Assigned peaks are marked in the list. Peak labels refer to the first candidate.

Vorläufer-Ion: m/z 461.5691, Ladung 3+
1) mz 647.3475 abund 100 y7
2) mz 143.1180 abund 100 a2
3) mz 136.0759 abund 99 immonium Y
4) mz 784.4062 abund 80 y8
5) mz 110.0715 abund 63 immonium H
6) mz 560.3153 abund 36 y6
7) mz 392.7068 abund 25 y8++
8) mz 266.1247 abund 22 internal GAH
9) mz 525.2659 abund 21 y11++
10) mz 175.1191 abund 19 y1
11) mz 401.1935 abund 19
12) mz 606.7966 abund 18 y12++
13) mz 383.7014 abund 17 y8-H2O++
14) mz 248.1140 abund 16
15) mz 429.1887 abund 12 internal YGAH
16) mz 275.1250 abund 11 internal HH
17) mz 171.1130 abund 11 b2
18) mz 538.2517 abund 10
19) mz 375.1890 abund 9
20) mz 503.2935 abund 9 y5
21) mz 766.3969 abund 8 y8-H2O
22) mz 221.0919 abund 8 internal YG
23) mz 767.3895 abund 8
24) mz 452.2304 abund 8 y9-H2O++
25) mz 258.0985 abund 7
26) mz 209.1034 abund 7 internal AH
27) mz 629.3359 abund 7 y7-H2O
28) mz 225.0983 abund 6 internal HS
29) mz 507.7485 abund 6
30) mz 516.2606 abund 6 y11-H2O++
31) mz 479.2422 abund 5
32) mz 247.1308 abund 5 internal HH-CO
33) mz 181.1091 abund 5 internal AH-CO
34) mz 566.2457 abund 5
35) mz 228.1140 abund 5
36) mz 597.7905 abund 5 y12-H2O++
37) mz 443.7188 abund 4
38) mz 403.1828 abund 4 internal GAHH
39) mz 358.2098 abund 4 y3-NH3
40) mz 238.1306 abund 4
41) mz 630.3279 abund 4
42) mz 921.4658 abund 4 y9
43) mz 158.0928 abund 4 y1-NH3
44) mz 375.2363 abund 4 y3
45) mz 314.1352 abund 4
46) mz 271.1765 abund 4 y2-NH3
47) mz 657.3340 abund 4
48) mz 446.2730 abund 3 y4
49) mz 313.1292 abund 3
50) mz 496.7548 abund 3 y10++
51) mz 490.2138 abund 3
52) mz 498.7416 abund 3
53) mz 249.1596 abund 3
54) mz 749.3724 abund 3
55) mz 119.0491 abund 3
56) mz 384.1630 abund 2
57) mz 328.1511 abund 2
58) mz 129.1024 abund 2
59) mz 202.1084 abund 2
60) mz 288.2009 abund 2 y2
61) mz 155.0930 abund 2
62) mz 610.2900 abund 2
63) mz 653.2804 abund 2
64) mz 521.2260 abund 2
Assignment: GLYGAHHSGGASLR 99%
Formula: C59H91N21O18; Precursor mass error: +0.3 ppm; Explained intensity: 84%; Neutral mass: 1381.685 Da

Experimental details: Sample conditions: run type: standard. Fragmentation type: HCD. Sample: chemically synthesised peptides.